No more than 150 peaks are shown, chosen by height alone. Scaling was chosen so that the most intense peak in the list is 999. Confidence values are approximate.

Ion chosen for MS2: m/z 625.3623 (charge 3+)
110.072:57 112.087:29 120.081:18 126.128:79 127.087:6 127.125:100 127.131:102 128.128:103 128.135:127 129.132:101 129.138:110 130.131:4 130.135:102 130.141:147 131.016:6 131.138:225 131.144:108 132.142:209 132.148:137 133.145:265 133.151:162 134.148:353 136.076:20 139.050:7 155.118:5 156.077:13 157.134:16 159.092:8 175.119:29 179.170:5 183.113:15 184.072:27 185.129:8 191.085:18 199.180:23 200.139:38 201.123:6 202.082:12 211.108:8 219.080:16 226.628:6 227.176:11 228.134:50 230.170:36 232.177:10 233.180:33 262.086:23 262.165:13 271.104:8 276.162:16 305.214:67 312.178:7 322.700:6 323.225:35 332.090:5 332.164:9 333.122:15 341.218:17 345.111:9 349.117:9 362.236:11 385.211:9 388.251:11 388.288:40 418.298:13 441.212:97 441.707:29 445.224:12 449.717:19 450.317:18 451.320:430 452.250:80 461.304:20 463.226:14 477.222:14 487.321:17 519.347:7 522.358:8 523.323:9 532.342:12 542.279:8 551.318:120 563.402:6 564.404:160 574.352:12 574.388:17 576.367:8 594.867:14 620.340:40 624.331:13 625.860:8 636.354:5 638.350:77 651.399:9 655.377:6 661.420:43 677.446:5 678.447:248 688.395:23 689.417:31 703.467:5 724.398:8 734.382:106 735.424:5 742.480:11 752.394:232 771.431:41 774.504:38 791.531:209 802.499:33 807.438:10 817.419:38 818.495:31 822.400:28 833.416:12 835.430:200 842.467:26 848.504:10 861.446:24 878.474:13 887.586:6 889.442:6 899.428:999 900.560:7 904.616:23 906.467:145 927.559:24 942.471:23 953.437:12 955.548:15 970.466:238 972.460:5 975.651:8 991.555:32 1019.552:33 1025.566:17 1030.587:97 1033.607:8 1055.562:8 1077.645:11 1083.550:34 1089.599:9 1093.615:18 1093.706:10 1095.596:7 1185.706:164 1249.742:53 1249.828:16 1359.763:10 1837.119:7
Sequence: [+304.2071]-M[+15.9949]VSNM[+15.9949]AIINIK[+304.2071] (0.99)
Mods: a TMTpro tag on the N-terminus, oxidation on M1, oxidation on M5 and a TMTpro tag on K11
Formula: C69[13C]14H146N16[15N]4O23S2
Calculated monoisotopic mass: 1873.0662 Da
Precursor mass error: -0.6 ppm
From protein: Alpha-2-macroglobulin (LOC103057914, A0A9F5J5F3)
Observed mass: 1873.065 Da
Order taken from the database: none
Identified fragments: 451.320 = y(1), 564.404 = y(2), 678.447 = y(3), 791.531 = y(4), 904.616 = y(5), 975.651 = y(6), 452.250 = b(1), 551.318 = b(2), 638.350 = b(3), 752.394 = b(4), 899.428 = b(5), 970.466 = b(6), 1083.550 = b(7), 661.420 = y(3)-NH3, 774.504 = y(4)-NH3, 887.586 = y(5)-NH3, 487.321 = b(2)-CH4SO, 574.352 = b(3)-CH4SO, 620.340 = b(3)-H2O, 688.395 = b(4)-CH4SO, 734.382 = b(4)-H2O, 835.430 = b(5)-CH4SO, 906.467 = b(6)-CH4SO, 953.437 = b(6)-NH3, 1019.552 = b(7)-CH4SO, 1359.763 = b(10)-CH4SO, 523.323 = a(2), 724.398 = a(4), 942.471 = a(6), 1055.562 = a(7), 157.134 = int AI-CO, 184.072 = int SN-H2O, 185.129 = int AI, 191.085 = int M[+15.9949]A-CO, 199.180 = int II-CO, 200.139 = int IN-CO, 202.082 = int SN, 219.080 = int M[+15.9949]A, 227.176 = int II, 228.134 = int IN, 262.086 = int NM[+15.9949], 332.164 = int M[+15.9949]AI, 333.122 = int NM[+15.9949]A, 341.218 = int IIN, 349.117 = int SNM[+15.9949], 305.214 = whole tag, 126.128 = reporter, 127.125 = reporter, 127.131 = reporter, 128.128 = reporter, 128.135 = reporter, 129.132 = reporter, 129.138 = reporter, 130.131 = reporter, 130.135 = reporter, 130.141 = reporter, 131.138 = reporter, 131.144 = reporter, 132.142 = reporter, 132.148 = reporter, 133.145 = reporter, 133.151 = reporter, 134.148 = reporter

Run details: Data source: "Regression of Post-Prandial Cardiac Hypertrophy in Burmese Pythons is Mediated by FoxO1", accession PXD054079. The sample was prepared from Python bivittatus. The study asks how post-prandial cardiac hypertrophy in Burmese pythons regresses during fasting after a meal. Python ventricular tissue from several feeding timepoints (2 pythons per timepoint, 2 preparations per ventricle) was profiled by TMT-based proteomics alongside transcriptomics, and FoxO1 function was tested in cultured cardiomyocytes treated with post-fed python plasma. Sample conditions: material: heart ventricle tissue; mixed: pooled feeding timepoints (TMT multiplex). The digestion used trypsin. Recorded on Q Exactive HF-X. Where isotope peaks gave a fragment's charge, it was converted to its singly charged m/z.